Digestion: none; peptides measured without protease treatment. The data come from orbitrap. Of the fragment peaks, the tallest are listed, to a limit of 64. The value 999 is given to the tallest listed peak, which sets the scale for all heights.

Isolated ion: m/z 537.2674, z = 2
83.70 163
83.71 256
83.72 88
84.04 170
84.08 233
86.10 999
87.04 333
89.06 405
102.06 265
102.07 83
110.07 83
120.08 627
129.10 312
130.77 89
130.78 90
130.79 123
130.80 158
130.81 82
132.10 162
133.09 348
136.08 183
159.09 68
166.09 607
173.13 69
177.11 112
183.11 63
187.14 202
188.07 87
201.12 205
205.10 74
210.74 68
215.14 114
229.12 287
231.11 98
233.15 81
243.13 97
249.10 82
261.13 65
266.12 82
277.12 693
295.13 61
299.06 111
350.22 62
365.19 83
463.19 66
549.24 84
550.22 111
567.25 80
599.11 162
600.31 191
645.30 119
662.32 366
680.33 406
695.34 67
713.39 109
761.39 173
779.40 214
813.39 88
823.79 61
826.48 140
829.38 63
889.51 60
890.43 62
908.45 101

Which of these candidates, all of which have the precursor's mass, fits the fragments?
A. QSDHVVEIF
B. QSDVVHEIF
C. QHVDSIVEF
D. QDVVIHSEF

C, which is QHVDSIVEF.

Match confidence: 99%
Assigned peaks:
- 84.04: immonium E-H2O
- 86.10: immonium L/I
- 102.06: immonium E
- 110.07: immonium H
- 120.08: immonium F
- 166.09: y1
- 173.13: internal SI-CO
- 183.11: internal SI-H2O
- 201.12: internal SI
- 229.12: internal VE
- 249.10: b2-NH3
- 266.12: b2
- 277.12: y2-H2O
- 295.13: y2
- 365.19: b3
- 463.19: b4-NH3
- 549.24: b5-H2O
- 550.22: b5-NH3
- 567.25: b5
- 662.32: b6-H2O
- 680.33: b6
- 761.39: b7-H2O
- 779.40: b7
- 890.43: b8-H2O
- 908.45: b8